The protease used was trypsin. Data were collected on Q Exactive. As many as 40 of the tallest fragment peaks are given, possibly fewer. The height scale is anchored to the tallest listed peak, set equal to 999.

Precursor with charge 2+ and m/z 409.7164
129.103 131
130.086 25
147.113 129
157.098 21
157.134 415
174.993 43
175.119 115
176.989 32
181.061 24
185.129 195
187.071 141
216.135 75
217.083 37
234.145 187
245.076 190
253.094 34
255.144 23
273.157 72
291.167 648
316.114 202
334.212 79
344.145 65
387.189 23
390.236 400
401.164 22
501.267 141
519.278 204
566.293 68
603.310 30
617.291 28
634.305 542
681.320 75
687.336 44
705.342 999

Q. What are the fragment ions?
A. y1 = 147.113, y2 = 234.145, y3 = 291.167, y4 = 390.236, y5 = 519.278, y6 = 634.305, y7 = 705.342, b2 = 185.129, y1-H2O = 129.103, y1-NH3 = 130.086, y2-H2O = 216.135, y3-H2O = 273.157, y5-H2O = 501.267, y7-H2O = 687.336, a2 = 157.134, int VG = 157.098, int AD = 187.071, int DE-CO = 217.083, int DE = 245.076, int ADE = 316.114, int DEV = 344.145, int DEVG = 401.164

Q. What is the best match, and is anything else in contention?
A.
1. IADEVGSK	99%

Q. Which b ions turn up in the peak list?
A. b2.